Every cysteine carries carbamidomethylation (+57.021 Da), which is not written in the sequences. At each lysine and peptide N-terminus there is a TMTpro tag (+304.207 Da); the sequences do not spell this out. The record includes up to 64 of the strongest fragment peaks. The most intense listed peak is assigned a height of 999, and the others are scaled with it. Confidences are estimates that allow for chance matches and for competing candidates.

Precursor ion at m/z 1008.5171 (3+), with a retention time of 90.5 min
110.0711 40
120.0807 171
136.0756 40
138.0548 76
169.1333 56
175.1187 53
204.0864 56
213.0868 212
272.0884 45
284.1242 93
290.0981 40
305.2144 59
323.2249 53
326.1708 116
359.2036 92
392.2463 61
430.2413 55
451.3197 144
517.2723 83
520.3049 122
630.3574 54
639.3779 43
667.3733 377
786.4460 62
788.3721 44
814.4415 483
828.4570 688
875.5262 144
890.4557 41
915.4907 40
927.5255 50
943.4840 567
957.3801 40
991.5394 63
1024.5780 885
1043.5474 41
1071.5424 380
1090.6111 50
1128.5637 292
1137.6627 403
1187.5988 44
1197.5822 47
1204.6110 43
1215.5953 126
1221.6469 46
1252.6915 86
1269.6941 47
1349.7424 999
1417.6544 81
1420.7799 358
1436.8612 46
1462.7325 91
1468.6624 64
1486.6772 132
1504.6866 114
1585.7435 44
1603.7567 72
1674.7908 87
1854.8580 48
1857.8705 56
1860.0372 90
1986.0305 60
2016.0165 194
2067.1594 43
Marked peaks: 120.0807 imm. F, 175.1187 y1, 213.0868 internal PD, 272.0884 internal SSD-18, 284.1242 internal APD, 290.0981 internal SSD, 305.2144 intact tag, 326.1708 internal PDL, 359.2036 y3, 392.2463 b1, 430.2413 y4, 517.2723 y5, 520.3049 b2, 630.3574 y6, 639.3779 a3, 667.3733 b3, 786.4460 a4, 814.4415 b4, 828.4570 y8, 915.4907 a5, 927.5255 y9, 943.4840 b5, 1024.5780 y10, 1043.5474 a6, 1071.5424 b6, 1128.5637 b7, 1137.6627 y11, 1187.5988 a8, 1197.5822 b8-18, 1215.5953 b8, 1252.6915 y12, 1349.7424 y13, 1417.6544 b10, 1420.7799 y14, 1486.6772 b11-18, 1504.6866 b11, 1585.7435 b12-18, 1603.7567 b12, 1674.7908 b13
Ranking: {"SQFFEQGSSDSVAPDLPVPTLSAPSR": "99%"}
Mods: only the fixed ones | Molecular formula: C127[13C]7H208N32[15N]2O45 | Intensity explained: 82% | Bond coverage: 22 of 25 | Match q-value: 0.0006 | Residues whose order the peaks leave open: S9-D10, P19-T20, P24-S25

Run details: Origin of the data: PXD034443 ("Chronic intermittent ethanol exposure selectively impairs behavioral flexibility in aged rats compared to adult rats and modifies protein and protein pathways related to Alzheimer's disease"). Sample: Rattus norvegicus. Recorded for this sample: material: hippocampus; time: aged (70 weeks old at start); tmt mix: ethanol gavage and water gavage rats; fraction: 24. Digestion of the proteins employed trypsin. The peptides were measured on Q Exactive HF.